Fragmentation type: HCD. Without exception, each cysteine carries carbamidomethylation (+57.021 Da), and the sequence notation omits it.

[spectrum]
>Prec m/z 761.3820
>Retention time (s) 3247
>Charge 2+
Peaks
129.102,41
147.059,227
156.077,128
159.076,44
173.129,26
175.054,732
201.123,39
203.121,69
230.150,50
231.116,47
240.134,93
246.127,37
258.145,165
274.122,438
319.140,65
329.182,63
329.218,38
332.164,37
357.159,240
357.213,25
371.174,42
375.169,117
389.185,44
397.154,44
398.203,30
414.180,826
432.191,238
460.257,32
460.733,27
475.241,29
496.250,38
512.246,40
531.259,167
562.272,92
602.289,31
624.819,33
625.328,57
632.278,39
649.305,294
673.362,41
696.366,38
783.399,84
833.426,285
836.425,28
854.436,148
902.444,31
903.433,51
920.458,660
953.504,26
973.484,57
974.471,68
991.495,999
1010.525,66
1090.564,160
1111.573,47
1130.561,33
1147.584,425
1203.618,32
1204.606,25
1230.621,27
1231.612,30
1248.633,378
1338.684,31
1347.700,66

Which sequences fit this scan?
1. (carb)-MVTGVASALSSRYH: firm

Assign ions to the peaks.
147.06 = a1, 156.08 = y1, 159.08 = internal TG, 173.13 = internal VT-CO, 175.05 = b1, 201.12 = internal VT, 240.13 = internal VTG-H2O, 246.13 = a2, 258.15 = internal VTG, 274.12 = b2, 319.14 = y2, 329.18 = internal TGVA, 357.16 = b3-H2O, 357.21 = internal VTGV, 375.17 = b3, 414.18 = b4-H2O, 432.19 = b4, 460.73 = y8^2, 475.24 = y3, 496.25 = y9^2, 531.26 = b5, 562.27 = y4, 624.82 = y12^2, 632.28 = y5-NH3, 649.31 = y5, 833.43 = y7, 902.44 = y8-H2O, 903.43 = y8-NH3, 920.46 = y8, 973.48 = y9-H2O, 974.47 = y9-NH3, 991.50 = y9, 1090.56 = y10, 1130.56 = y11-NH3, 1147.58 = y11, 1203.62 = b12, 1230.62 = y12-H2O, 1231.61 = y12-NH3, 1248.63 = y12, 1347.70 = y13

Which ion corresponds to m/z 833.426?
The identity of the m/z 833.426 peak is y7: the last 7 residues (ALSSRYH), charge 1+.

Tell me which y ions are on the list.
y1, y2, y3, y4, y5, y7, y8, y9, y10, y11, y12 and y13.

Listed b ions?
b1, b2, b3, b4, b5 and b12.

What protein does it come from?
Hemoglobin subunit gamma-2 (HBG2, P69892), residues 134 to 147.